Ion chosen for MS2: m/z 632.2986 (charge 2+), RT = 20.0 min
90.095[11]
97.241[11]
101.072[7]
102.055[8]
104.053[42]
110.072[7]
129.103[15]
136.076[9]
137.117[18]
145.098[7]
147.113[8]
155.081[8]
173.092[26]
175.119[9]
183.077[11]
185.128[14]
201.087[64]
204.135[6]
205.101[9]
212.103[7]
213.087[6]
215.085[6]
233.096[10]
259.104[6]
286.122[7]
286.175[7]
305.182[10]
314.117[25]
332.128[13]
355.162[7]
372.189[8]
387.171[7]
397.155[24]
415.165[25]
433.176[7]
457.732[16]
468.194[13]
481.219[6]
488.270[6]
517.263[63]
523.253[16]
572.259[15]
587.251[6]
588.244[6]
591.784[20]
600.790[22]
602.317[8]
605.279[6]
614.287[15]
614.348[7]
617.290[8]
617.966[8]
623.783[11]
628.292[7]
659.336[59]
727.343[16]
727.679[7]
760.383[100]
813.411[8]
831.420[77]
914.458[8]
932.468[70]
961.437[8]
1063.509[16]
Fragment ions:
  760.383 y7
  831.420 y8
  932.468 y9
  201.087 b2
  659.336 y6
  104.053 imm M
  173.092 a2
  415.165 b4-H2O
  314.117 b3-H2O
  1063.509 y10
  457.732 y9-H2O 2+
  523.253 y10-H2O 2+
  185.128 y1
  332.128 b3
  623.783 parent-NH3 2+
  183.077 b2-H2O
  233.096 internal-MT
  205.101 internal-MT-CO
  102.055 a1
  914.458 y9-H2O
  813.411 y8-H2O
  602.317 y5
  433.176 b4
  286.175 y2
  587.251 b6-H2O
  488.270 y4
  215.085 internal-MT-H2O
Assignment: EAMTATGNTTTR(+10.01) [99%]
PTMs: a heavy SILAC label on R12
Calculated mass: 1262.5800 Da
Intensity explained: 61%
Cleavages seen: 9 of 11
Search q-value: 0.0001
Protein: Uncharacterized protein, isoform G (Dmel\CG12065, A0A6H2EDG9)
Position in protein: 453-464
Species: Drosophila melanogaster
Stretches of unproven order: E1-A2

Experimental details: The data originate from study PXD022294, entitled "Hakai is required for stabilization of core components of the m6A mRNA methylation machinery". The sample is from Drosophila melanogaster. Conditions of this sample: strain: S2R+; material: cells; silac mix: Hakai knockdown (heavy) vs lacZ control knockdown (light), forward. The digestion used trypsin. The instrument in this experiment was Q Exactive Plus; ions were fragmented by HCD.